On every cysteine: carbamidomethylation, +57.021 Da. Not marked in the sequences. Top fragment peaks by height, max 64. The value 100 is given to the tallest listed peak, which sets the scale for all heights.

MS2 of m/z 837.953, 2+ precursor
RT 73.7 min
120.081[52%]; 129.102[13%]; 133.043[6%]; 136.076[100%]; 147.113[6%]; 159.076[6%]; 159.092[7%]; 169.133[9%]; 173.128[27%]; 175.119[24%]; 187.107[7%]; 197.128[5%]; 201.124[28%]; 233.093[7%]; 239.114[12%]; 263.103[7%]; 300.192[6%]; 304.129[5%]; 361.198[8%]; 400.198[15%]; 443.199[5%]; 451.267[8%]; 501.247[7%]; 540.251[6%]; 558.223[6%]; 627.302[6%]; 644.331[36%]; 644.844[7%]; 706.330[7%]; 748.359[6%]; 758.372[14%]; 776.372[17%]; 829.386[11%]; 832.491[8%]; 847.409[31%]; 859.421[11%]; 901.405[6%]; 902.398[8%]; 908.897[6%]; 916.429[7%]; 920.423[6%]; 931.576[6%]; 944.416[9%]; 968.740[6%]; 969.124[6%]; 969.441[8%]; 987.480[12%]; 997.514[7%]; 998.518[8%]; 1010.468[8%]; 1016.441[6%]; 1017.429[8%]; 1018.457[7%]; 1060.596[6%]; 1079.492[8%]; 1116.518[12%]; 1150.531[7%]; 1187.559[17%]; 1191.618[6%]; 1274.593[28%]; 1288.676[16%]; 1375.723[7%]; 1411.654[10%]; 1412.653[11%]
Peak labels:
129.10,y1-H2O
147.11,y1
173.13,a2
201.12,b2
300.19,b3
644.84,y12^2
832.49,y8
1060.60,y10
1116.52,b11
1191.62,y11
1288.68,y12
1375.72,y13
Matches:
- TVVSPMEVTN(+0.98)GVITVK, 85%
PTMs: deamidation on N10; Chemical formula: C73H127N17O25S; Intensity explained: 18%; Bonds covered: 8 of 15; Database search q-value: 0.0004; Precursor neutral mass: 1673.891 Da

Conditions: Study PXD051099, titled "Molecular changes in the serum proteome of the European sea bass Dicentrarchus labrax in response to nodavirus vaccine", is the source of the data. Origin (species): Dicentrarchus labrax. Sample conditions: material: blood serum. The protease here was trypsin. Acquisition instrument: Orbitrap Exploris 480.